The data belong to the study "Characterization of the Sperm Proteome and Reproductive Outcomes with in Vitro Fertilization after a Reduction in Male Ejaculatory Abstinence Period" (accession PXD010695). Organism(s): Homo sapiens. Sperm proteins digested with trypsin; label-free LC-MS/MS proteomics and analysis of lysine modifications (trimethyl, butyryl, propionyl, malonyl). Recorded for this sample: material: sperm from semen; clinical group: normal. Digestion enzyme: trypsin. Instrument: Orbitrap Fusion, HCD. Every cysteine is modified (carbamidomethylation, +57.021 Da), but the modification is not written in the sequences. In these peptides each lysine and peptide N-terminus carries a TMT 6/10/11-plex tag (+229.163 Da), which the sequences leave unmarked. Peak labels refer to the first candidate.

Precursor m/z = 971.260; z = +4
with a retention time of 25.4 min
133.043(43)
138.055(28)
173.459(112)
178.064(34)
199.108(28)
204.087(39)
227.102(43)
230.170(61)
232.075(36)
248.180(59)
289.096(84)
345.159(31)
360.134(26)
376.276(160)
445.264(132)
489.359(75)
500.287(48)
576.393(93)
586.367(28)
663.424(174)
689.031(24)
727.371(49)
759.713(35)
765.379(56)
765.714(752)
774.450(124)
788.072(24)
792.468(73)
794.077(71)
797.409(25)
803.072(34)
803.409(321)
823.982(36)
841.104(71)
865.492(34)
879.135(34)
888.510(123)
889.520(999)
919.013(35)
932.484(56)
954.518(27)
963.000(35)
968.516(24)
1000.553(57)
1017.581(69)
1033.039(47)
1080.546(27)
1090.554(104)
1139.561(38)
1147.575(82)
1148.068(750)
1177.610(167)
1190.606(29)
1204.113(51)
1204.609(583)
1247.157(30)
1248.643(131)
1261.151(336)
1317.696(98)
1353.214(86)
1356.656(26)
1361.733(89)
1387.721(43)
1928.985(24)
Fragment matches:
  376.28 y1
  489.36 y2
  576.39 y3
  663.42 y4
  792.47 y5
  889.52 y6
  445.26 y6 2+
  1017.58 y7
  1177.61 y8
  1248.64 y9
  1361.73 y10
  774.45 b7 2+
  823.98 b8 2+
  888.51 b9 2+
  968.52 b10 2+
  1033.04 b11 2+
  689.03 b11 3+
  1090.55 b12 2+
  727.37 b12 3+
  1148.07 b13 2+
  765.71 b13 3+
  1204.61 b14 2+
  803.41 b14 3+
  1261.15 b15 2+
  841.10 b15 3+
  1317.70 b16 2+
  1353.21 b17 2+
  1000.55 y7-NH3
  500.29 y7-H2O 2+
  1928.99 y15-H2O
  1139.56 b13-NH3 2+
  199.11 int(PE-CO)
  227.10 int(PE)
  232.08 int(AC)
  289.10 int(CQ)
  345.16 int(LAC)
  360.13 int(ACQ)
  133.04 immonium C(cam)
  230.17 tag ion
Potential peptides: {"KKTEEEDVECEDDLILACQPESSLK": "99%"}
Monoisotopic mass: 3881.0097 Da; Share of listed intensity explained: 86%; Bonds covered: 18 of 24; Protein match: Protein IMPACT (IMPACT, Q9P2X3); Location: 128-152; Species: Homo sapiens; Neutral mass: 3881.011 Da